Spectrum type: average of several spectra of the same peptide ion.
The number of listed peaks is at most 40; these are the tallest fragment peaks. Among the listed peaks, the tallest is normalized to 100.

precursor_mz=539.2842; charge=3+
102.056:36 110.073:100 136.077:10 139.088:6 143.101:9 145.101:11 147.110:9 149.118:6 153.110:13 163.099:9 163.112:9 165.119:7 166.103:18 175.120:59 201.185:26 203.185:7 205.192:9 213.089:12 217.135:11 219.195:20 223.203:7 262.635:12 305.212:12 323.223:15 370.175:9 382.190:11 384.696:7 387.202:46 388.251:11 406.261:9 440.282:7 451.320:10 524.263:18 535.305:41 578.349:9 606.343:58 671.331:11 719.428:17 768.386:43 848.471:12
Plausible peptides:
1) (itraq8)-TEALEPFHPDR, 0.99
PTMs: an iTRAQ 8-plex tag on the N-terminus | Molecular formula: C65[13C]7H110N19[15N]O22 | Matched intensity: 69% | Cleavages seen: 9 of 10
Peak annotations: 102.056: immonium E, 110.073: immonium H, 175.120: y1, 213.089: PD internal, 262.635: y4(2+), 305.212: tag ion, 370.175: y3-NH3, 382.190: PFH internal, 384.696: y6(2+), 387.202: y3, 406.261: b1, 524.263: y4, 535.305: b2, 578.349: a3, 606.343: b3, 671.331: y5, 719.428: b4, 768.386: y6, 848.471: b5

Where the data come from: Sample organism: Escherichia coli. Method used for fragmentation: HCD.